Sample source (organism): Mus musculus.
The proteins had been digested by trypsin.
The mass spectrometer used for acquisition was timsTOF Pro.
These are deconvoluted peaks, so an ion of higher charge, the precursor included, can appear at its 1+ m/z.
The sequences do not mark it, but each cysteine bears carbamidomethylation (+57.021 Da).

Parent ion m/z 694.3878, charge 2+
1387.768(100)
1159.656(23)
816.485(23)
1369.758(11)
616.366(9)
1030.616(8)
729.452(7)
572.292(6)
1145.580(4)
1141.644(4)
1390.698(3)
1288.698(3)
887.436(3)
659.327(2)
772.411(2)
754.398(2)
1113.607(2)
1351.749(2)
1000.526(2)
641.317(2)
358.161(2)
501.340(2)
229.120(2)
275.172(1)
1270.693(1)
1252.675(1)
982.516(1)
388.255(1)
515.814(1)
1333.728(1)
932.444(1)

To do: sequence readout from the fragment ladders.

For precursor m/z 694.3878 and charge 2+: neutral mass 1386.761 Da.

Here is the y series, read from the C-terminus and starting from water plus a proton (19.018):
y2 275.172: +256.154 = a gap consistent with K + Q
y3 388.255: +113.083 = L/I
y4 501.340: +113.085 = L/I
y5 616.366: +115.026 = D
y6 729.452: +113.086 = L/I
y7 816.485: +87.033 = S
y? 1030.616: +214.131 = a gap consistent with L/I + T
y? 1159.656: +129.040 = E
y? 1288.698: +129.042 = E
Intact peptide (MH+) less the final y ion: 99.07 = V

b ions, from the N-terminus, starting at a proton (1.007):
b2 229.120: +228.113 = a gap consistent with D + L/I, or E + V, or M + P
b3 358.161: +129.041 = E
b? 572.292: +214.131 = a gap consistent with L/I + T
b? 659.327: +87.035 = S
b? 772.411: +113.084 = L/I
b? 887.436: +115.025 = D
b? 1000.526: +113.090 = L/I
b? 1113.607: +113.081 = L/I
End of the b ladder to MH+ - H2O: 256.15 = a gap consistent with K + Q

Sequence with mass gaps: VEE(214.131 Da)SLDLL(256.154 Da). Any L could be I.

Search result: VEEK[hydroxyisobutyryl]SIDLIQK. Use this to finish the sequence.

K[hydroxyisobutyryl] accounts for the 214.131 gap (calc. 214.132).
QK accounts for the 256.154 gap (calc. 256.154).
Its calculated mass is 1386.761 Da, and the precursor gives 1386.761.

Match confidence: probable, 90%
Annotated peaks: 229.120 b2 | 275.172 y2 | 358.161 b3 | 388.255 y3 | 501.340 y4 | 515.814 y8²⁺ | 572.292 b4 | 616.366 y5 | 641.317 b5-H2O | 659.327 b5 | 729.452 y6 | 754.398 b6-H2O | 772.411 b6 | 816.485 y7 | 887.436 b7 | 982.516 b8-H2O | 1000.526 b8 | 1030.616 y8 | 1113.607 b9 | 1141.644 y9-H2O | 1159.656 y9 | 1270.693 y10-H2O | 1288.698 y10 | 1387.768 parent